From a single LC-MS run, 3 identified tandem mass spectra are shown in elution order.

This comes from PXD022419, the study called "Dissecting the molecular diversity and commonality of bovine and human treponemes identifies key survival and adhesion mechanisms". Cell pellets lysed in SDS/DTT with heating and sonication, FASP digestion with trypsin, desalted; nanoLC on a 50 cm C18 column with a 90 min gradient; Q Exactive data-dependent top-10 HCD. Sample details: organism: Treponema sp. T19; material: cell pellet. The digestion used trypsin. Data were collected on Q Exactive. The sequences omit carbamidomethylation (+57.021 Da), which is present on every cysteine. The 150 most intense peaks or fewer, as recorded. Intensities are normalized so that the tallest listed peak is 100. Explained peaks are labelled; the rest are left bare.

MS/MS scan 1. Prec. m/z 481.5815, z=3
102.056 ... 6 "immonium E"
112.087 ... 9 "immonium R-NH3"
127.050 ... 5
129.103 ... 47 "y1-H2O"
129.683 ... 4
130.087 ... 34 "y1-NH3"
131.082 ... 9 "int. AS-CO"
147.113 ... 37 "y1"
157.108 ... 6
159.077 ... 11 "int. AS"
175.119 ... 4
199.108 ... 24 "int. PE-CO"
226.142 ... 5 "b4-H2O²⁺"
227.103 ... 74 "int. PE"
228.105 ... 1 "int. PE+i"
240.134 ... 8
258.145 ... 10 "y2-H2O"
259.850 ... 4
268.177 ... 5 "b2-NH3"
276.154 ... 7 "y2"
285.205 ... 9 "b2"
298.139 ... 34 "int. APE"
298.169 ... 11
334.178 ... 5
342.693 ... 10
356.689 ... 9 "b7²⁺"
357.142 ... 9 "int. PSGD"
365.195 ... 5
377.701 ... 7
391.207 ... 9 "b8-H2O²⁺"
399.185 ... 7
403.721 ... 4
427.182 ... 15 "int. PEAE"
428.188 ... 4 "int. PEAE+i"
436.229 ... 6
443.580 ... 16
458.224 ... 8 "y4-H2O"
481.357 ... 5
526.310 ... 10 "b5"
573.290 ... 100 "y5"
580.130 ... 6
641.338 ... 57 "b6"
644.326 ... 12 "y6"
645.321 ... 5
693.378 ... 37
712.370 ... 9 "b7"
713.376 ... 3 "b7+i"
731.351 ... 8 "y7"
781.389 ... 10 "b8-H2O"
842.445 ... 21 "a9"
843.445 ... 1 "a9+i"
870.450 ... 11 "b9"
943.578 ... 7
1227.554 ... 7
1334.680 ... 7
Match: RKPSGDASAPEAEK
Assignment confidence: 99%
Next best: nothing close
Bond coverage: 8 of 13

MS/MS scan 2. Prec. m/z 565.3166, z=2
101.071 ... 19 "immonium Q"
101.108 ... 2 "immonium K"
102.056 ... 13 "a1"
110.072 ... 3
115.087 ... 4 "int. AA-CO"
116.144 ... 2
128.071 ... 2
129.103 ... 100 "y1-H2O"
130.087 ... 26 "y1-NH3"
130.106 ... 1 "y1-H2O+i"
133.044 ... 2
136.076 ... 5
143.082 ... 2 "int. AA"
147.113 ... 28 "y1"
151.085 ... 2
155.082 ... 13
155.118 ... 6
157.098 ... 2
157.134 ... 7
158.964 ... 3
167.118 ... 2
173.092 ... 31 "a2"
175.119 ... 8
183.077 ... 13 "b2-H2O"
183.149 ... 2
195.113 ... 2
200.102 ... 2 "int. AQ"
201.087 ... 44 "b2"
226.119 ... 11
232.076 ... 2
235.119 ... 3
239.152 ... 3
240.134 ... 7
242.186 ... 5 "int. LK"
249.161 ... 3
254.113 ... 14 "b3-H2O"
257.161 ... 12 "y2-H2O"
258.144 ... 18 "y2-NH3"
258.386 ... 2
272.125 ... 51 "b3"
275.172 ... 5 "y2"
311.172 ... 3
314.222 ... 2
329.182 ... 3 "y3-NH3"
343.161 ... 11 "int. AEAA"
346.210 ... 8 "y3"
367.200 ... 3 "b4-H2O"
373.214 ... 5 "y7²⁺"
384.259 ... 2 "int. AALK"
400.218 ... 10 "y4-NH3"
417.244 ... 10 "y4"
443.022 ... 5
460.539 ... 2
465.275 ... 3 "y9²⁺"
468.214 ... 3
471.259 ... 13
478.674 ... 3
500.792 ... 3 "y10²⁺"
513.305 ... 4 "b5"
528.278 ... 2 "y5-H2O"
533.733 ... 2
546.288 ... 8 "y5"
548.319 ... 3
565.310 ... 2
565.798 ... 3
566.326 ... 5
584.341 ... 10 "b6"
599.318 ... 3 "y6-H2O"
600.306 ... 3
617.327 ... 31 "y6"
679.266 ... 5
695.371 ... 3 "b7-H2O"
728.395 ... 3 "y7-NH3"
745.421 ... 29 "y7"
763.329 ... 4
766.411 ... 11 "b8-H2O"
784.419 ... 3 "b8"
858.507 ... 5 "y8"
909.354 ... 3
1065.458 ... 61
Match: EAALKAEAAQK
Assignment confidence: 99%
Next best: nothing close
Bond coverage: 10 of 10

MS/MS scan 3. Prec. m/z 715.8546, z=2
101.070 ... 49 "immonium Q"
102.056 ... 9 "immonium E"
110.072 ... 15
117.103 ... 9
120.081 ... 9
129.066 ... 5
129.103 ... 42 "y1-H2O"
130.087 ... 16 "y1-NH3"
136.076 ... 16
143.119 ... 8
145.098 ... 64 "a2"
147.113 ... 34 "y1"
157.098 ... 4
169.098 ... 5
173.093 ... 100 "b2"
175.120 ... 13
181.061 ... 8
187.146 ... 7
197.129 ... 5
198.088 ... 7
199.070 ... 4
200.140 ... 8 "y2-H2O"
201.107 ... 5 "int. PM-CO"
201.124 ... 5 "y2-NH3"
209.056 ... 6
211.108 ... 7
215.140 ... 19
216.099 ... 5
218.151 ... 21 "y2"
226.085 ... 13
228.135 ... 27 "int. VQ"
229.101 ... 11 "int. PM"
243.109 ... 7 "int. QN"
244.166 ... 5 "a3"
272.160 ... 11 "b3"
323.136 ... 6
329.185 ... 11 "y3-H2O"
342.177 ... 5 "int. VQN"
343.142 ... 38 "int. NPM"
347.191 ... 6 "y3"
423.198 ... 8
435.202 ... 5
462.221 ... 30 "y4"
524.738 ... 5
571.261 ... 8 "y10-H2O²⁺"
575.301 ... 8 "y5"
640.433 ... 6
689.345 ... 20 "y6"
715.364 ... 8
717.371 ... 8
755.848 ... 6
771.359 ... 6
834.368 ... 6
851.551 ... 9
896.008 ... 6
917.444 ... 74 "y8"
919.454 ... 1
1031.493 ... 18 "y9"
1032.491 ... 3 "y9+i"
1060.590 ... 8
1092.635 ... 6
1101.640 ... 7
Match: TAVQNPMNIDEAK
Assignment confidence: 99%
Next best: nothing close
Bond coverage: 10 of 12